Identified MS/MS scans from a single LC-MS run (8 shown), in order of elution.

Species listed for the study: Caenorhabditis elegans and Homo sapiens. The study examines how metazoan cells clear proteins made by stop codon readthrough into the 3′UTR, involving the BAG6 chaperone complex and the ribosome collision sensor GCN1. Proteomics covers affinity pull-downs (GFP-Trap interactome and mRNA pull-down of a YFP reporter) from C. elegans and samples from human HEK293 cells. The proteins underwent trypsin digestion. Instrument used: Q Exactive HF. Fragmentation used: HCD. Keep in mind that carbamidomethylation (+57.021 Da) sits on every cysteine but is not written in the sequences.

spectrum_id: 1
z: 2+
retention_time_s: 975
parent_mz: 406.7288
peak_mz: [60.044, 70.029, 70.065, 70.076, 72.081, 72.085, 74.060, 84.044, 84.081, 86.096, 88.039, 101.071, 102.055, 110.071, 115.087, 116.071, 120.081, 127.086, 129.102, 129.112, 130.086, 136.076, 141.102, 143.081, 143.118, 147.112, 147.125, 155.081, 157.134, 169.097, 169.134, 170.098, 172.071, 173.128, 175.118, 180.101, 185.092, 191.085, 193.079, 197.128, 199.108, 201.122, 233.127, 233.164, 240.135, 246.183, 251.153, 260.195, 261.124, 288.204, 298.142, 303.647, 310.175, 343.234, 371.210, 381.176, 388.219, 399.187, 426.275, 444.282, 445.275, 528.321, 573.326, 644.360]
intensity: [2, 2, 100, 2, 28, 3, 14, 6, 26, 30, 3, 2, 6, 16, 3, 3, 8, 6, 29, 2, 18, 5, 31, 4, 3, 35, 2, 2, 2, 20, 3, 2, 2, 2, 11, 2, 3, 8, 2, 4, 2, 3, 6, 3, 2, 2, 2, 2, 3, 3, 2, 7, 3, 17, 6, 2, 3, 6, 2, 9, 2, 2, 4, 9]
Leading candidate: APAETPVK - very strong, 99%
Marked peaks: 70.065 Imm-P, 147.112 y1, 141.102 a2, 129.102 y1-H2O, 72.081 Imm-V, 84.081 Imm-K-NH3, 169.097 b2, 130.086 y1-NH3, 343.234 y3, 74.060 Imm-T, 644.360 y6, 444.282 y4, 102.055 Imm-E, 371.210 y7²⁺, 84.044 Imm-E-H2O, 399.187 int. PAET, 197.128 int. PV, 573.326 y5, 169.134 int. PV-CO, 246.183 y2, 199.108 int. TP, 298.142 int. PAE, 240.135 b3, 170.098 b2 13C, 426.275 y4-H2O

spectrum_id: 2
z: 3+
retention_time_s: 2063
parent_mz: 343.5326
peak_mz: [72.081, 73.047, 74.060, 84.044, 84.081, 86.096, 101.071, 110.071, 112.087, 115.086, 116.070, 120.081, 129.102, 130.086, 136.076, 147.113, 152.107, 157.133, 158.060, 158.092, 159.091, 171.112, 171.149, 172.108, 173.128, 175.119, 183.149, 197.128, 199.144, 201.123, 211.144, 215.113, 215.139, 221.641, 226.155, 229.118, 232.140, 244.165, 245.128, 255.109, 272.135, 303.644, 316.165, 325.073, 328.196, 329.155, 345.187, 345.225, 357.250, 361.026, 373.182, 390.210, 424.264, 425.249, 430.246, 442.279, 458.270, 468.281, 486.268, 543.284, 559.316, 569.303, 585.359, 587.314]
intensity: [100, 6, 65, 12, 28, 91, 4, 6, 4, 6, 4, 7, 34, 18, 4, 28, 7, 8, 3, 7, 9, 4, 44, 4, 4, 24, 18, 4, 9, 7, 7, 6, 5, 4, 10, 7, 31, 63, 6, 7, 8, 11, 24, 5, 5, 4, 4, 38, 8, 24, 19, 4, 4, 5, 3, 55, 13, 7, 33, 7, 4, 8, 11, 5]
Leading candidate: DRTLTPLGR - very strong, 99%
Marked peaks: 86.096 Imm-L/I, 74.060 Imm-T, 442.279 y4, 345.225 y3, 486.268 b4, 232.140 y2, 175.119 y1, 373.182 b3, 458.270 a4, 569.303 b5-H2O, 272.135 b2, 255.109 b2-NH3, 158.092 y1-NH3, 215.113 y2-NH3, 587.314 b5, 425.249 y4-NH3, 328.196 y3-NH3, 559.316 a5, 221.641 y4²⁺, 345.187 a3, 112.087 Imm-R-NH3, 424.264 y4-H2O

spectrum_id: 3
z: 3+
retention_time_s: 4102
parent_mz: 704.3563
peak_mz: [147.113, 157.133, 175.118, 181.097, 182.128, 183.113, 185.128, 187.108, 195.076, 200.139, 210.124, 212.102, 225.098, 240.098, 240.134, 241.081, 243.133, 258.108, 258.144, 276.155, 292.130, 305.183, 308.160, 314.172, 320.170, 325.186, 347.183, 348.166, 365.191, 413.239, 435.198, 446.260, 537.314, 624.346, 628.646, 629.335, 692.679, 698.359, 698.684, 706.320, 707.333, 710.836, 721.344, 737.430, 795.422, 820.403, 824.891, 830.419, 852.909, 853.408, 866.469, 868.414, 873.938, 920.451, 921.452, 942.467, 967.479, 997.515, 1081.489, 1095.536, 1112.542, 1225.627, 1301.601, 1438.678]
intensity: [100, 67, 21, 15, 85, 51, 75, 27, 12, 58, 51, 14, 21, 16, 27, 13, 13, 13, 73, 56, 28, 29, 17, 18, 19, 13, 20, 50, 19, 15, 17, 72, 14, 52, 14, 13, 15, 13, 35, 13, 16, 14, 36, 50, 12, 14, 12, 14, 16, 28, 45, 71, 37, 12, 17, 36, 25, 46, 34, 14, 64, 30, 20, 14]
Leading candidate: QVHSCLEGLREQLDGLEK - strong, 90%
Marked peaks: 147.113 y1, 258.144 y2-H2O, 446.260 y4, 200.139 a2, 276.155 y2, 210.124 b2-H2O, 348.166 b3-NH3, 873.938 y15²⁺, 942.467 y16²⁺, 698.684 prec-NH3³⁺, 853.408 b15-NH3²⁺, 347.183 b3-H2O, 365.191 b3, 435.198 b4-NH3, 852.909 b15-H2O²⁺, 707.333 b6-H2O, 413.239 int. LEGL, 830.419 y14²⁺, 710.836 b12-NH3²⁺, 628.646 y16³⁺, 629.335 y11²⁺, 698.359 prec-H2O³⁺, 824.891 b14-NH3²⁺
Further peaks fit a co-eluting peptide: ALEQVFGSVESSR, charge 2, m/z 704.86; its peaks: 175.118 y1, 185.128 b2, 314.172 b3, 721.344 y7, 868.414 y8, 967.479 y9, 1095.536 y10

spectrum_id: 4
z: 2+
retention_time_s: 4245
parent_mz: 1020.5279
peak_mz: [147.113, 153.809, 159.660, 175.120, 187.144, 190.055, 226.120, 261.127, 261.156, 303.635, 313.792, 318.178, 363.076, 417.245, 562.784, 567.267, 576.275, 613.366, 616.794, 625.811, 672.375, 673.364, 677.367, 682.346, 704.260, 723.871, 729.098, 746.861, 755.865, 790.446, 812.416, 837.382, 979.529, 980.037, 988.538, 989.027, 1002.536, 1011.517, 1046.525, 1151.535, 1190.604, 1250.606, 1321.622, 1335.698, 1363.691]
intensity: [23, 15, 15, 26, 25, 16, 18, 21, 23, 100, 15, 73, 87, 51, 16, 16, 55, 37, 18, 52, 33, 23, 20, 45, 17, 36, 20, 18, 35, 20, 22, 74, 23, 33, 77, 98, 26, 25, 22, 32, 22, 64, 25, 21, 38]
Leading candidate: ELRDHADSNIVIM[+15.9949]LVGNK - very strong, 98%
Marked peaks: 837.382 b7, 318.178 y3, 1250.606 b11, 576.275 b10²⁺, 625.811 b11²⁺, 417.245 y4, 682.346 b12²⁺, 1363.691 b12, 613.366 y6-CH4SO, 755.865 b13²⁺, 1151.535 b10, 1011.517 prec-H2O²⁺, 261.156 y2, 147.113 y1, 812.416 b14²⁺, 261.127 int. IM[+15.9949], 1335.698 a12, 790.446 y7, 677.367 y6, 746.861 b13-H2O²⁺, 616.794 b11-H2O²⁺, 567.267 b10-H2O²⁺

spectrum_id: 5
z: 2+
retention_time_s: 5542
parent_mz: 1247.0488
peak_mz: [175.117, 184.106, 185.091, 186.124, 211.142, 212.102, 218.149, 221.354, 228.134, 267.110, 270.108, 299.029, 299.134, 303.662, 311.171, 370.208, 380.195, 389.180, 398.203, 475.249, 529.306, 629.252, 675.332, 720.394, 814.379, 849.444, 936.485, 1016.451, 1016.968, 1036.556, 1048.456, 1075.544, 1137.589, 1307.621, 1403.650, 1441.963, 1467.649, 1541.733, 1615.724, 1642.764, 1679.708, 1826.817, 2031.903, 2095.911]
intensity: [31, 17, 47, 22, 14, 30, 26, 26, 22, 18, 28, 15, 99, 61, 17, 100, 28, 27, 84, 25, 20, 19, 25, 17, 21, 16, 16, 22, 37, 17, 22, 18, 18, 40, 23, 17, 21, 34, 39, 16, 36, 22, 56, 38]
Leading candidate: SPNVPGDFPDCPAGM[+15.9949]LFAEEQAK - strong, 90%
Marked peaks: 370.208 a4, 299.134 b3, 398.203 b4, 2031.903 y19-CH4SO, 185.091 b2, 1307.621 y12, 2095.911 y19, 1679.708 y15, 380.195 b4-H2O, 270.108 int. PGD, 218.149 y2, 475.249 y4, 675.332 y6, 1403.650 y13-CH4SO, 1016.451 y19-CH4SO²⁺, 1048.456 y19²⁺, 1826.817 y16, 1467.649 y13, 814.379 b8, 629.252 int. PGDFPD, 1075.544 y10-CH4SO, 311.171 int. PNV

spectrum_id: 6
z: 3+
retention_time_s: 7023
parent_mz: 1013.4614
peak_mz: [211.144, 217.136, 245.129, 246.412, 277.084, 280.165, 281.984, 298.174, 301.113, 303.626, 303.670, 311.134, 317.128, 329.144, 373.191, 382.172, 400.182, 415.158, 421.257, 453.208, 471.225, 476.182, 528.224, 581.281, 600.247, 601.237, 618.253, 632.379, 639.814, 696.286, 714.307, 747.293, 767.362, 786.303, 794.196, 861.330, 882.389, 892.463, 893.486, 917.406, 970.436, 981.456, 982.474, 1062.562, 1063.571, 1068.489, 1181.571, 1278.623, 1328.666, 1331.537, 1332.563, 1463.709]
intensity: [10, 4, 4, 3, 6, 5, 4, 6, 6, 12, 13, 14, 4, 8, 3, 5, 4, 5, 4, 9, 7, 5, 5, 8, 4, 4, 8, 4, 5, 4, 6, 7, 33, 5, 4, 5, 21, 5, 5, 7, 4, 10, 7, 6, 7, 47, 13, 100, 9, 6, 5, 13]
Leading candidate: EAQAAM[+15.9949]EGLNGQDLMGQPISVDWCFVR - very strong, 99%
Marked peaks: 1278.623 y10, 1068.489 y8, 767.362 y5, 882.389 y6, 311.134 b3-H2O, 1181.571 y9, 1463.709 y12, 981.456 y7, 211.144 int. PI, 453.208 b5-H2O, 329.144 b3, 581.281 y4, 618.253 b6, 917.406 b9, 747.293 b7, 301.113 int. GQD, 298.174 int. PIS, 277.084 int. M[+15.9949]E, 1331.537 b13, 415.158 int. NGQD, 280.165 int. PIS-H2O, 786.303 b8-H2O, 382.172 b4-H2O, 639.814 y10²⁺, 317.128 int. MGQ, 421.257 y3, 600.247 b6-H2O, 400.182 b4, 245.129 int. LM, 217.136 int. LM-CO

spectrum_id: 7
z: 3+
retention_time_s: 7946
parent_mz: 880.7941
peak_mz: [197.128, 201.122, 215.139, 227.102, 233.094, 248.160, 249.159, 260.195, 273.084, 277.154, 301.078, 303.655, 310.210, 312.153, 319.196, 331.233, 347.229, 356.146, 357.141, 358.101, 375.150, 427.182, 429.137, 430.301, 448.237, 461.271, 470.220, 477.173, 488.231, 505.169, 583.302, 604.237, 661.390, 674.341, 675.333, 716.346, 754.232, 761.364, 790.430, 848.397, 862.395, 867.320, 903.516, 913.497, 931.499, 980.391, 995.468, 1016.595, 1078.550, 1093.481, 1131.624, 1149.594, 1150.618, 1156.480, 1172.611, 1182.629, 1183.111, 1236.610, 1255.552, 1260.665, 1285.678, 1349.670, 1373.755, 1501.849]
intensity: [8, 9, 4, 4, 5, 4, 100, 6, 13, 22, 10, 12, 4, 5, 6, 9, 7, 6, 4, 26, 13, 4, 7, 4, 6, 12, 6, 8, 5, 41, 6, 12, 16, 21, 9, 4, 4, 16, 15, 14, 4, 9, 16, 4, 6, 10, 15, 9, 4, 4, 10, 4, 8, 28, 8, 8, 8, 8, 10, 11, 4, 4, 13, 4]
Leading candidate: YITGTDILDM[+15.9949]KLEDILESINSIK - very strong, 99%
Marked peaks: 249.159 a2, 277.154 b2, 661.390 y6, 903.516 y8, 790.430 y7, 1373.755 y12, 375.150 int. TGTD, 461.271 y4, 1260.665 y11, 1131.624 y10, 1016.595 y9, 1182.629 y21²⁺, 1150.618 y21-CH4SO²⁺, 347.229 y3, 260.195 y2, 1501.849 y13

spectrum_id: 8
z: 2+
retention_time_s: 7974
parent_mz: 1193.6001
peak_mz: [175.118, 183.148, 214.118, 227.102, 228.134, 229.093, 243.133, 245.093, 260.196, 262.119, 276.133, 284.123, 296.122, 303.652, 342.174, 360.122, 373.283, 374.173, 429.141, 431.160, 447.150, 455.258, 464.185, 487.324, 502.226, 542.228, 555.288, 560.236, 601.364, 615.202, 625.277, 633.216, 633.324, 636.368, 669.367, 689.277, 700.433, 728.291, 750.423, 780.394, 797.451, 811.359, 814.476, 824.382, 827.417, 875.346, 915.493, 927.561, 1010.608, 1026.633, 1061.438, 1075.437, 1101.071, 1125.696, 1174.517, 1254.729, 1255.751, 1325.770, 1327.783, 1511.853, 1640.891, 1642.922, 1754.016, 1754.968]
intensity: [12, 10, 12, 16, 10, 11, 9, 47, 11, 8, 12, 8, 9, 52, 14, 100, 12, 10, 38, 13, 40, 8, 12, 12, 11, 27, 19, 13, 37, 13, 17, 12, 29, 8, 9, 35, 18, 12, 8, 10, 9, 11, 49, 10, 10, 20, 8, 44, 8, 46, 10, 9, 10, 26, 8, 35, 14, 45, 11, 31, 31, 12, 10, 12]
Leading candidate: DAPM[+15.9949]DSIEWAEVVINVNNILK - very strong, 99%
Marked peaks: 360.122 int. PM[+15.9949]D, 814.476 y7, 245.093 int. PM[+15.9949], 1026.633 y9, 1325.770 y12, 927.561 y8, 447.150 int. PM[+15.9949]DS, 601.364 y5, 689.277 int. PM[+15.9949]DSIE, 1254.729 y11, 1511.853 y13, 1640.891 y14, 1125.696 y10, 875.346 b8, 700.433 y6, 342.174 int. NNI, 431.160 b4, 560.236 int. PM[+15.9949]DSI, 615.202 b6-H2O, 728.291 b7-H2O, 214.118 int. NV, 373.283 y3, 633.216 b6, 487.324 y4, 229.093 int. NN, 260.196 y2, 228.134 int. IN, 1061.438 b9, 797.451 y7-NH3, 243.133 int. IE, 284.123 b3, 455.258 int. NNIL